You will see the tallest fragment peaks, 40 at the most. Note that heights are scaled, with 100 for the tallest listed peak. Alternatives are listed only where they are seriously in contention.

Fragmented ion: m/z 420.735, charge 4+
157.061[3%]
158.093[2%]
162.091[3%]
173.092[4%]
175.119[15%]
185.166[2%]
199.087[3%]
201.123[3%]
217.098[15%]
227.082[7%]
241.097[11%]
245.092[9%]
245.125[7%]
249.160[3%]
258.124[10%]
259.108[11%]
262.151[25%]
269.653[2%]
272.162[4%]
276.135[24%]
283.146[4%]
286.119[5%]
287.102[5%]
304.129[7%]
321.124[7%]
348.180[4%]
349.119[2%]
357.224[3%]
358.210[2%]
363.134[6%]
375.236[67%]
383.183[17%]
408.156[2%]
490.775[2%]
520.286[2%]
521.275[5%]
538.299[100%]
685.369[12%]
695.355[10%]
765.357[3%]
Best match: TAVLSDISDIKDFKK
Confidence: weak, 60%
Fragment assignments:
* 173.092 = b2
* 272.162 = b3
* 490.775 = y8(2+)
* 520.286 = y4-17

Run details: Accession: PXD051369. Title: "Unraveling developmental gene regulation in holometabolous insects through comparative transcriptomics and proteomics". The sample comes from Bombyx mori. Protein cleavage by trypsin. MS instrument: Orbitrap Exploris 480 | fragmentation: HCD.